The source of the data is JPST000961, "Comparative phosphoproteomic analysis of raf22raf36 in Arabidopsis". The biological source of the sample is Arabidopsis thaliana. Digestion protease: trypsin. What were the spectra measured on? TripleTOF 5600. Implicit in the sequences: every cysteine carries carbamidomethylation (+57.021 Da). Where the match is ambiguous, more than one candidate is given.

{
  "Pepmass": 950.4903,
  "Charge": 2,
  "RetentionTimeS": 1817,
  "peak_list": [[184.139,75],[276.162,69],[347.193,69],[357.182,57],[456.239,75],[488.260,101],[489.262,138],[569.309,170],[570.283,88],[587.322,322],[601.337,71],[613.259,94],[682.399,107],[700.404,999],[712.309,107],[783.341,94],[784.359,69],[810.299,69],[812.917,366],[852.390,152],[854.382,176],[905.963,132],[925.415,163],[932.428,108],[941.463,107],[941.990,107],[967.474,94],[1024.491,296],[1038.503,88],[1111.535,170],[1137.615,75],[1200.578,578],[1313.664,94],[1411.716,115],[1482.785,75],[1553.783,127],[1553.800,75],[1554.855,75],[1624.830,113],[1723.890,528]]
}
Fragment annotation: {"347.193": "y4", "489.262": "y6 +AA", "1200.578": "y12", "1313.664": "y13 +L", "587.322": "b5", "700.404": "b6 +L", "1411.716": "b12", "1553.783": "b14 +AA", "1624.830": "b15 +A", "1723.890": "b16 +V", "569.309": "b5-H2O", "682.399": "b6-H2O", "941.990": "precursor-NH3²⁺"}
Best hit: LVCTLLPEEEQVAAAVSA, 90%
Mods: only the fixed ones | Calculated monoisotopic mass: 1898.9659 Da | Intensity explained: 53% | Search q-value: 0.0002 | Measured neutral mass: 1898.966 Da | Residues whose order the peaks leave open: L1-L5, P7-V12, S17-A18